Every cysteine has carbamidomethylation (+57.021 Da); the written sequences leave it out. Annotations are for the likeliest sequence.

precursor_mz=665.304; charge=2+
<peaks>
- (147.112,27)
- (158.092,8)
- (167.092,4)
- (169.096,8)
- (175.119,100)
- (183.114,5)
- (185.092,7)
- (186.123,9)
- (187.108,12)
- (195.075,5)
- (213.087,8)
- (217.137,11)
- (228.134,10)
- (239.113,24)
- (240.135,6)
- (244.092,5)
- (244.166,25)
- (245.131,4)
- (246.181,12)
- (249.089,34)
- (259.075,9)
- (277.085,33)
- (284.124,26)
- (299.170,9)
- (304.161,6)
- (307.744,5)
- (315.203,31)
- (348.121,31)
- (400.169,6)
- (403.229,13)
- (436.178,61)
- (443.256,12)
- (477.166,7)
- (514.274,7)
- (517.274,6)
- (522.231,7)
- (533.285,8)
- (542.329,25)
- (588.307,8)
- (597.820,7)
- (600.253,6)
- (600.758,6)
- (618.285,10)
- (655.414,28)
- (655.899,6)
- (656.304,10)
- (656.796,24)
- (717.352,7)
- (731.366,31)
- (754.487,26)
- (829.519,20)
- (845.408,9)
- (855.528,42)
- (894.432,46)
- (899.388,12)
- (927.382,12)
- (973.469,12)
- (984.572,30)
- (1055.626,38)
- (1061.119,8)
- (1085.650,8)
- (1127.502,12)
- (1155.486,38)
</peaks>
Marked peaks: 175.119 y1+ | 304.161 y2+ | 403.229 y3+ | 731.366 y6+ | 894.432 y7+ | 228.134 b2+ | 299.170 b3+ | 436.178 b4+ | 927.382 b8+ | 1155.486 b10+ | 158.092 y1-NH3+ | 600.253 y10-NH3++ | 899.388 a8+ | 1127.502 a10+ | 656.304 parent-H2O++ | 656.796 parent-NH3++ | 600.758 y10-NH3++ M+1
Likeliest peptide: LNADYAQEVER with a sodium ion in place of a proton (+21.982 Da) (unlocalised) (confidence 0.90)
Protein match: Chemotaxis protein (Bd0663, Q6MQ24)

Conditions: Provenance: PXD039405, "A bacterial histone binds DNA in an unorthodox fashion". Recorded for this sample: organism: Bdellovibrio bacteriovorus; material: cells; extract: whole cell extract; method: Q Exactive, HCD, 120 min gradient. Proteolytic enzyme: trypsin. Fragmentation | HCD.